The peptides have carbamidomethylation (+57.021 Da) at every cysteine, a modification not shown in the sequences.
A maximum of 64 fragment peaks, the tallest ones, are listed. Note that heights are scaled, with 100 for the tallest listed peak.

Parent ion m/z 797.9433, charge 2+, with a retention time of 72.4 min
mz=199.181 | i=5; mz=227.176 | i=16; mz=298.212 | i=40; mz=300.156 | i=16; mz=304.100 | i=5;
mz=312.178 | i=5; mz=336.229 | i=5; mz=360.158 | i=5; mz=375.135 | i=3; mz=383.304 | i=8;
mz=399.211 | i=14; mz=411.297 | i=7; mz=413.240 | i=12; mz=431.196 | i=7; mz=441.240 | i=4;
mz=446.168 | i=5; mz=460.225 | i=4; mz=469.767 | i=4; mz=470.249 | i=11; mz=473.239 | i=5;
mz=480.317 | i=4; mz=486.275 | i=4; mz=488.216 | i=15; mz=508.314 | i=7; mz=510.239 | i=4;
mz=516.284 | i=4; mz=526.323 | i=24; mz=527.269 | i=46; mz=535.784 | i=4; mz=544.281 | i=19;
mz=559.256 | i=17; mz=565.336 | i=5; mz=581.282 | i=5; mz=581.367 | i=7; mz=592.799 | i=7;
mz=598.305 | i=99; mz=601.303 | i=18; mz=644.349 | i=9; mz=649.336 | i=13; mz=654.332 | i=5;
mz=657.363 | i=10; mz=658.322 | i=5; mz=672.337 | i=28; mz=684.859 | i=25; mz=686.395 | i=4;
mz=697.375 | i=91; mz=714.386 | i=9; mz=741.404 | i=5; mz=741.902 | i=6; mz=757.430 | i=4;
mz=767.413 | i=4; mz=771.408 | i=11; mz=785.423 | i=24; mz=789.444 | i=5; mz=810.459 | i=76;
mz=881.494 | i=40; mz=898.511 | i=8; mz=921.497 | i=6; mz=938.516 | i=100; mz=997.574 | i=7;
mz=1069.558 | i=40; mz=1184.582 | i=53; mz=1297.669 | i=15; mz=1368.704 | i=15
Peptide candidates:
  LIALDMGALVAGASHR (confidence 99%)
Molecular formula: C69H119N21O20S | Error: +3.7 ppm | Intensity explained: 83% | Cleavages seen: 14 of 15 | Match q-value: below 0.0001
Peaks accounted for: 199.181 = a2+ | 227.176 = b2+ | 298.212 = b3+ | 300.156 = internal ALD | 312.178 = y2+ | 360.158 = internal LDM | 375.135 = internal DMGA | 383.304 = a4+ | 399.211 = y3+ | 411.297 = b4+ | 413.240 = internal IALD | 431.196 = internal ALDM | 469.767 = y10++ | 470.249 = y4+ | 508.314 = b5-H2O+ | 510.239 = y5-NH3+ | 526.323 = b5+ | 527.269 = y5+ | 581.282 = y6-NH3+ | 592.799 = y12++ | 598.305 = y6+ | 649.336 = y13++ | 657.363 = b6+ | 684.859 = y14++ | 686.395 = a7+ | 697.375 = y7+ | 714.386 = b7+ | 741.404 = y15++ | 741.902 = y15++ isotope | 757.430 = a8+ | 767.413 = b8-H2O+ | 785.423 = b8+ | 810.459 = y8+ | 881.494 = y9+ | 898.511 = b9+ | 921.497 = y10-NH3+ | 938.516 = y10+ | 997.574 = b10+ | 1069.558 = y11+ | 1184.582 = y12+ | 1297.669 = y13+ | 1368.704 = y14+

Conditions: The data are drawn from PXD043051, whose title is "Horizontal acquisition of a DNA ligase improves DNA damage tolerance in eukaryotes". The sample was taken from Adineta vaga. Conditions of this sample: material: whole animal soluble protein extract. The proteins were cleaved with trypsin. Run on timsTOF Pro.